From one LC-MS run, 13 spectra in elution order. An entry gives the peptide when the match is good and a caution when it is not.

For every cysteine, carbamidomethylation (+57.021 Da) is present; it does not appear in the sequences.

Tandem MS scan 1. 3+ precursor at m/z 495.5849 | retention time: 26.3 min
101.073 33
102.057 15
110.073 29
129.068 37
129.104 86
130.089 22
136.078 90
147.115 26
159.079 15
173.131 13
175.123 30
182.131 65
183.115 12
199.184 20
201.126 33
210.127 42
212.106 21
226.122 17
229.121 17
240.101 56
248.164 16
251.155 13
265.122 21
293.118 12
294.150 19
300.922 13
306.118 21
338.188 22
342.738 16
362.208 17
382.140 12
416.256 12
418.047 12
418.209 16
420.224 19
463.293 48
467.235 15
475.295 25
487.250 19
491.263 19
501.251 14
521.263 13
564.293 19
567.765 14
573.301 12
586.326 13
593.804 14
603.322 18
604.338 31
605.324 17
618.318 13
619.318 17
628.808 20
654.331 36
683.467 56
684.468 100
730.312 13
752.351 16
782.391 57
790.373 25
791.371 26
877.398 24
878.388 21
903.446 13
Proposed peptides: not identified

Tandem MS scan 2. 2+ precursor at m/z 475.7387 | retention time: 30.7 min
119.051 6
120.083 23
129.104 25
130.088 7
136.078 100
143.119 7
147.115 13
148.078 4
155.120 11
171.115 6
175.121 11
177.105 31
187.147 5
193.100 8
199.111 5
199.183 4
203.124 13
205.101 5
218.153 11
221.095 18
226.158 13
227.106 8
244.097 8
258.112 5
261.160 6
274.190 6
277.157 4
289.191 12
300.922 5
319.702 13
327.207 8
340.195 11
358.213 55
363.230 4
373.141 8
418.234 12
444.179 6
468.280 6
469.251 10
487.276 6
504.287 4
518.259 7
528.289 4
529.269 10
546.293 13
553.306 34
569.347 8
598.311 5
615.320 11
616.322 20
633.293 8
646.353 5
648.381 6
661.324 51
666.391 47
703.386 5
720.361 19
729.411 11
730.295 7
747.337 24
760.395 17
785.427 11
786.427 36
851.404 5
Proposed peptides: not identified

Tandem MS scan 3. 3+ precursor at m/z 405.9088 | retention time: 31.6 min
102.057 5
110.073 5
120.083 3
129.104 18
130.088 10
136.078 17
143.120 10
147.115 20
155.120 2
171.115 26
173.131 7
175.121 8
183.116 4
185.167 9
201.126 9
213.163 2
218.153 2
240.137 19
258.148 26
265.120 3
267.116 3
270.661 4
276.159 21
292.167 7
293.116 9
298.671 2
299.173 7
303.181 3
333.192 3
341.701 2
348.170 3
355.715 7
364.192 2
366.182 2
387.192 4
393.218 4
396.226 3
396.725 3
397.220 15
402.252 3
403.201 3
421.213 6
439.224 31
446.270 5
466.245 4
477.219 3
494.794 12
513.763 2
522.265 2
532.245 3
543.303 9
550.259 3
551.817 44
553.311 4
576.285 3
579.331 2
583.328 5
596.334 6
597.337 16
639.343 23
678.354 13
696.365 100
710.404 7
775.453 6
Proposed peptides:
* INGRPVLYQR 95%
Annotated peaks: Imm-Y (136.078), y1 (175.121), y2 (303.181), y3 (466.245), y8^2 (494.794), y9-NH3^2 (543.303), y9^2 (551.817), y4 (579.331), y6 (775.453)

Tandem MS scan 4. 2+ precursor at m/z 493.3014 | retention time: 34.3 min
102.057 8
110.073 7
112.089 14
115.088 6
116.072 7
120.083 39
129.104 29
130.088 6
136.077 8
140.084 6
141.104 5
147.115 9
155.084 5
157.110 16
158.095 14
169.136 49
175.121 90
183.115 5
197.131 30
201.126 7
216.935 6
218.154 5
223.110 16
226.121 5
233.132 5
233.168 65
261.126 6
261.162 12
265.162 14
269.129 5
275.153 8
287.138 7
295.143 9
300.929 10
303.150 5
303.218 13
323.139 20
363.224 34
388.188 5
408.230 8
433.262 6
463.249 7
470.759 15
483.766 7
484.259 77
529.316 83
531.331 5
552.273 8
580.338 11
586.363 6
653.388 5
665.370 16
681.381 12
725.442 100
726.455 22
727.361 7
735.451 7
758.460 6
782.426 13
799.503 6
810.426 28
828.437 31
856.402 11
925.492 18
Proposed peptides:
* FIPVPEKR 45%
Annotated peaks: Imm-E (102.057), Imm-R-NH3 (112.089), Imm-F (120.083), y1-H2O (157.110), y1-NH3 (158.095), int(PV-CO) (169.136), y1 (175.121), int(PV) (197.131), a2 (233.168), b2 (261.162), y4^2 (265.162), y2 (303.218), y6^2 (363.224), y4 (529.316), b6-H2O (665.370), y6 (725.442)
Likely interfering peptide: RYIFTER (2+), giving b3 (433.262), b5 (681.381), b6 (810.426), y6 (828.437)

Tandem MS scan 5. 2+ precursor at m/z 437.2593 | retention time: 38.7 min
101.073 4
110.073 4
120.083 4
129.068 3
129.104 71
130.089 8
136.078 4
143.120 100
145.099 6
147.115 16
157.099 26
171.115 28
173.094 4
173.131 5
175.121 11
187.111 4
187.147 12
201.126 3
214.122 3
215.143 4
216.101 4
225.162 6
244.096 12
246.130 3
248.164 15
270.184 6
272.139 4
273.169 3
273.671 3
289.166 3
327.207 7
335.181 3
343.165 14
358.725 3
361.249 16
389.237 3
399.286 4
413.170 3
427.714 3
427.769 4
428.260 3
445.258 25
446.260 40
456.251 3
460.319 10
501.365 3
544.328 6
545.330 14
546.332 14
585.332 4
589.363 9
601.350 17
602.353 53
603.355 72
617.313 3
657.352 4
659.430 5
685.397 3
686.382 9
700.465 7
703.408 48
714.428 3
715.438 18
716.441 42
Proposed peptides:
* GLNEVLTK 90%
Annotated peaks: y1-H2O (129.104), y1-NH3 (130.089), a2 (143.120), y1 (147.115), b2 (171.115), y2 (248.164), int(NEV) (343.165), y3 (361.249), p-H2O^2 (428.260), int(LNEV) (456.251), y4 (460.319), y5 (589.363), y6-H2O (685.397), y6-NH3 (686.382), y6 (703.408)

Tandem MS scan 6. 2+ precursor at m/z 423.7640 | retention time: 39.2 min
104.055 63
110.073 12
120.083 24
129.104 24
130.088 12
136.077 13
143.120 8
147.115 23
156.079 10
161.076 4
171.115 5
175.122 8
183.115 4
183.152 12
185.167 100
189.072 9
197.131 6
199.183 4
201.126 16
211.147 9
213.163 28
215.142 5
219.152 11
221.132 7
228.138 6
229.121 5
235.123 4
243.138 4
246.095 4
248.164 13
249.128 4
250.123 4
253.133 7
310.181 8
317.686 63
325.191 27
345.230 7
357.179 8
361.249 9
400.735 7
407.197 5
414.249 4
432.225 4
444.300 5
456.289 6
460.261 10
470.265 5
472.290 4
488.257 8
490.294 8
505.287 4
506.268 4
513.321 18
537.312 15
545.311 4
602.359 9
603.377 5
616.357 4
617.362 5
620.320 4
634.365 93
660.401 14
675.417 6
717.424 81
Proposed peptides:
* IVPLNYK 35%
Annotated peaks: y1-H2O (129.104), y1-NH3 (130.088), Imm-Y (136.077), y1 (147.115), a2 (185.167), b2 (213.163), y2 (310.181), y5^2 (317.686), int(PLN) (325.191), y3-NH3 (407.197), int(PLNY) (488.257), y4 (537.312), y5 (634.365)
Likely interfering peptide: MGGIELTK (2+), giving b2 (189.072), b3 (246.095), y2 (248.164), y3 (361.249), y4 (490.294), y5 (603.377), y6 (660.401), y7 (717.424)

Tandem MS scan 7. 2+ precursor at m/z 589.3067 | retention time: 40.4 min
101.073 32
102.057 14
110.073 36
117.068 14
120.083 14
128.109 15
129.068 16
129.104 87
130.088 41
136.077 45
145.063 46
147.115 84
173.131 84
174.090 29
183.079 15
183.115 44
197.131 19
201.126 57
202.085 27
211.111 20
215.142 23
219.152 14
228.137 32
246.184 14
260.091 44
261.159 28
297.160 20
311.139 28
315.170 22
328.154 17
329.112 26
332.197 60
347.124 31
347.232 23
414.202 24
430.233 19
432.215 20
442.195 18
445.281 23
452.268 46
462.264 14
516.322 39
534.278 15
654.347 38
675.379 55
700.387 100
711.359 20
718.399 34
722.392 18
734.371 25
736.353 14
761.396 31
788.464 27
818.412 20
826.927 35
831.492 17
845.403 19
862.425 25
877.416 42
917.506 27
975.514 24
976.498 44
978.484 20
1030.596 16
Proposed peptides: unidentified

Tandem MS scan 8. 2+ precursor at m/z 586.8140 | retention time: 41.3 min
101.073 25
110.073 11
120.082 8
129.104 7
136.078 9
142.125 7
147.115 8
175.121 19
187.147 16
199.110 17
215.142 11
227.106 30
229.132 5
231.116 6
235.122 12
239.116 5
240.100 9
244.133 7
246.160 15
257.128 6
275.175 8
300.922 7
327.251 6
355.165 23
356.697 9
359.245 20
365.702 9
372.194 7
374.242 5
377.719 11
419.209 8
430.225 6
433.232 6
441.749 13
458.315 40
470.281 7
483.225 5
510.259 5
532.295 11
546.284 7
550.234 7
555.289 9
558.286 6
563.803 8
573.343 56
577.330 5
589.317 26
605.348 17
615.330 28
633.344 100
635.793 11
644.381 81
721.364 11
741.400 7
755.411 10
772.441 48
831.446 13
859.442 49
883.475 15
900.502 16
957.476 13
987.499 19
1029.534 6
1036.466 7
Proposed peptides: none found

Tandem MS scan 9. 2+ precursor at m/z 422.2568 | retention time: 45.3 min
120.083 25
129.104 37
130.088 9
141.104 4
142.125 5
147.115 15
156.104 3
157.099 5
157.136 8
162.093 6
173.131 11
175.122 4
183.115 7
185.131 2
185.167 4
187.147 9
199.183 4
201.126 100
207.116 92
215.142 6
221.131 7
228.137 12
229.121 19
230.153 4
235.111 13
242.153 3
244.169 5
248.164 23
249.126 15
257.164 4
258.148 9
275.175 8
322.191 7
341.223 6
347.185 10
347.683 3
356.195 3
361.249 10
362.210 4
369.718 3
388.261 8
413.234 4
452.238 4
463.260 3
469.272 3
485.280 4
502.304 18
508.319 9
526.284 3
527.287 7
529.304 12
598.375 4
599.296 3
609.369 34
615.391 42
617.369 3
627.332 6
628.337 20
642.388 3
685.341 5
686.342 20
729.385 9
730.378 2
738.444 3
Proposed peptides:
* DLLNLQK 90%
Annotated peaks: y1-H2O (129.104), y1-NH3 (130.088), y1 (147.115), a2 (201.126), b2 (229.121), y2-H2O (257.164), y2-NH3 (258.148), y2 (275.175), int(LLN) (341.223), int(NLQ) (356.195), y3 (388.261), y4-NH3 (485.280), y4 (502.304), y5 (615.391)

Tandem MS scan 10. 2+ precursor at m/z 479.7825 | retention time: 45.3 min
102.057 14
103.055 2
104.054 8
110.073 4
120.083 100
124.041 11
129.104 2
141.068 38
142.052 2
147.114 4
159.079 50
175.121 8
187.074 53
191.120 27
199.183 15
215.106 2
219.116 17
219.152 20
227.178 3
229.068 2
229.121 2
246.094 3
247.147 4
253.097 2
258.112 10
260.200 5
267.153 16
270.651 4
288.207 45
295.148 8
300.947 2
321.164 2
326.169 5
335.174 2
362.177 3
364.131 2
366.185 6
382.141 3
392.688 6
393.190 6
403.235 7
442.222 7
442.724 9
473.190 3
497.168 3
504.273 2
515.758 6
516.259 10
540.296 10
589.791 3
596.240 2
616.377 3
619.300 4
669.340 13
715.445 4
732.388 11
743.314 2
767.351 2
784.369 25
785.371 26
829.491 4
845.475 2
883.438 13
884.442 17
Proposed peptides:
* LIIDEDLK 90%
Annotated peaks: Imm-E (102.057), y1-H2O (129.104), y1 (147.114), a2 (199.183), b2 (227.178), y2 (260.200), y4 (504.273), y5 (619.300), y6 (732.388), y7 (845.475)
Likely interfering peptide: GEAFFVDEHDLR (3+), giving y1 (175.121), b2 (187.074), b3 (258.112), y2 (288.207), y3 (403.235), y4 (540.296), y5 (669.340), y6 (784.369), y7 (883.438)

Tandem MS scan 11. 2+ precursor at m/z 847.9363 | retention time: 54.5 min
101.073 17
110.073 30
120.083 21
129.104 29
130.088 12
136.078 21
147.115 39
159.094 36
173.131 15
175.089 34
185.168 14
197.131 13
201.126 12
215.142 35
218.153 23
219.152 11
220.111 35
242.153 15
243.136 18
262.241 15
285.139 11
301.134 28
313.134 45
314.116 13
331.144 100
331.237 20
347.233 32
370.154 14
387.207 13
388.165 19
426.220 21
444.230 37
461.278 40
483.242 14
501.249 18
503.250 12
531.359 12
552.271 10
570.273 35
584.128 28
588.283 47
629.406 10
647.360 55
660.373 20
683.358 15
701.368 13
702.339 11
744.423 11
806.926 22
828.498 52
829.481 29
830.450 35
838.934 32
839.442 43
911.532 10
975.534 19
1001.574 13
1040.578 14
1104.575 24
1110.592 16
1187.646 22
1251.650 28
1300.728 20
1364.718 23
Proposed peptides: unassigned

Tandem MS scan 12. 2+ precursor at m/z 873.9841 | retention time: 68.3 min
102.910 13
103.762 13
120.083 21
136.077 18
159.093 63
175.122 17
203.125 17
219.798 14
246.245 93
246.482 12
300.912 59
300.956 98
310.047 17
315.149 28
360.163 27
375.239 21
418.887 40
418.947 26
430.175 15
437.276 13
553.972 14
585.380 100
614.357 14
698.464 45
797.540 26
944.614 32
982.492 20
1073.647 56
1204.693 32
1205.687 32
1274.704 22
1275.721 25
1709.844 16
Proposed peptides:
* IDWQMEFVLPISLR 90%
Annotated peaks: Imm-F (120.083), Imm-W (159.093), y1 (175.122), y3 (375.239), int(DWQ) (430.175), y5 (585.380), y6 (698.464), y7 (797.540), y8 (944.614), y9 (1073.647), y10 (1204.693), y10 13C (1205.687)

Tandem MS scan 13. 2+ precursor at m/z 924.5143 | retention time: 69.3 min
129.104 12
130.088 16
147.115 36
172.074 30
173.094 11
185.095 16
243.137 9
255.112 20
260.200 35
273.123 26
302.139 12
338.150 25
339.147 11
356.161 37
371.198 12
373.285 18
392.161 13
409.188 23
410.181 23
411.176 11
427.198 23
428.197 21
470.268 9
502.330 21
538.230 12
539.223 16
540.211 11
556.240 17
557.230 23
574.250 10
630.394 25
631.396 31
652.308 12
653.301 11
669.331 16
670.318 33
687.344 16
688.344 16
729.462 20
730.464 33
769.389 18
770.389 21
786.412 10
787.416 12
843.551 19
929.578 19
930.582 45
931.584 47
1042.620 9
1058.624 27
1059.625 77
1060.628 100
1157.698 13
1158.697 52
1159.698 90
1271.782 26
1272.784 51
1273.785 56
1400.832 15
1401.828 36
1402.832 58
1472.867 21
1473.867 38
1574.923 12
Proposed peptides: unassigned

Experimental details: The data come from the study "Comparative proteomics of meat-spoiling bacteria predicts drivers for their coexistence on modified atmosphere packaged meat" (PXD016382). Recorded for this sample: material: bacterial cells; medium: meat simulation medium; time: exponential growth phase. Proteins were subjected to digestion with trypsin. Fragment spectra were generated by HCD and measured on Q Exactive HF-X.